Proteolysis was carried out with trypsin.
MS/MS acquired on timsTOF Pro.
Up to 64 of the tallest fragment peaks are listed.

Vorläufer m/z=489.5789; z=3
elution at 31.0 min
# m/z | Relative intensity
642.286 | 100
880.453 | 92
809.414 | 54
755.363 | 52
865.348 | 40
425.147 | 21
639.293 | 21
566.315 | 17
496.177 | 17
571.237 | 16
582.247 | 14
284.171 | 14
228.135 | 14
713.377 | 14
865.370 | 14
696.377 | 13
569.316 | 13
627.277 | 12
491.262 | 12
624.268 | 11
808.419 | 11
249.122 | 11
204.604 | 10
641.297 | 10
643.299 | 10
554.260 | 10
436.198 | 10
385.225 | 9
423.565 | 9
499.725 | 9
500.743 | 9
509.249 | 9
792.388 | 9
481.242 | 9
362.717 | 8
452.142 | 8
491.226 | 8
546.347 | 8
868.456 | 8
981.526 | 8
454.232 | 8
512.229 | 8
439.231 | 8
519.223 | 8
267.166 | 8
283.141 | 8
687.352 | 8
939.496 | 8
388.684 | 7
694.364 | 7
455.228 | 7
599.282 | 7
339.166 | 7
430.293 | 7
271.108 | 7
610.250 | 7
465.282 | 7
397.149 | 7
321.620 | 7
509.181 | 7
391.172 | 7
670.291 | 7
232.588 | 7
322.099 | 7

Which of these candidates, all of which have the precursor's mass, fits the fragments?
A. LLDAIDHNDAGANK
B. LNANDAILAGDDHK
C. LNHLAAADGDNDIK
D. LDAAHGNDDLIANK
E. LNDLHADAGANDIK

B

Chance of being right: 99%
Matched peaks:
- b2, 228.135
- y2, 284.171
- y5, 571.237
- b6-NH3, 582.247
- b6, 599.282
- y6-H2O, 624.268
- y6, 642.286
- b7-H2O, 694.364
- y7, 755.363
- b8-NH3, 808.419
- y8, 868.456
- y9, 939.496